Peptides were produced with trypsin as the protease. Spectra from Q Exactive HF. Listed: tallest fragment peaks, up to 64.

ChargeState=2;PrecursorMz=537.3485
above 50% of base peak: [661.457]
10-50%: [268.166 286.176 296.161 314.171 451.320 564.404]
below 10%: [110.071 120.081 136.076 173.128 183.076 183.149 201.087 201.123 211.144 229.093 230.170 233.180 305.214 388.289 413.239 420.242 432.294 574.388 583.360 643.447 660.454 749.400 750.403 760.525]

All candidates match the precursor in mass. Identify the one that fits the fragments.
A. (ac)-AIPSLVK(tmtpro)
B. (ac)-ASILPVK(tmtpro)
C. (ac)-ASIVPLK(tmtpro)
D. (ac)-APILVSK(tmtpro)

Answer: C

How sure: 0.99
Peak assignments:
- 173.128: internal SI-CO
- 183.076: b2-H2O
- 183.149: internal PL-CO
- 201.087: b2
- 201.123: internal SI
- 211.144: internal PL
- 286.176: a3
- 296.161: b3-H2O
- 305.214: whole tag
- 314.171: b3
- 413.239: b4
- 451.320: y1
- 564.404: y2
- 643.447: y3-H2O
- 661.457: y3
- 760.525: y4